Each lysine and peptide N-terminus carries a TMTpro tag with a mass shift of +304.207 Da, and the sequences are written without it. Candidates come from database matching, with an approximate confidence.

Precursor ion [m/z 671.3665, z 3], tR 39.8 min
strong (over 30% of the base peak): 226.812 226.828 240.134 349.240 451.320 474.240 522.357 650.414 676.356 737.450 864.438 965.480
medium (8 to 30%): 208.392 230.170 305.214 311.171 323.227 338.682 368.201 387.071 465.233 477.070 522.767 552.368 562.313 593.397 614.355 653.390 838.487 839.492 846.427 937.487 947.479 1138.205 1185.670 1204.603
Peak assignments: y1 (451.32), b8 (965.48), y5 (737.45), y2 (522.36), y4 (650.41), b7 (864.44), int PAA (240.13), b5 (676.36), b8-H2O (947.48), b7-H2O (846.43), b3 (562.31), b11 (1204.60), int PAAA (311.17), y3 (593.40), a8 (937.49), tag ion (305.21)
Ranking:
- EGAGGSTTPAAASGAAK, probability 99%
Modified residues: only the fixed ones
Molecular formula: C72[13C]14H144N20[15N]4O30
Precursor error: -2.7 ppm
Backbone bonds with an ion: 10 of 16
Protein match: Uncharacterized protein (Bd0149, Q6MRD8)
Residues: 25-41
Organism: Bdellovibrio bacteriovorus
Measured neutral mass: 2011.078 Da
Residues whose order the peaks leave open: E1-A3, S6-T7, P9-A11

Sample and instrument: The peptides result from digestion with trypsin. MS used: Orbitrap Fusion Lumos.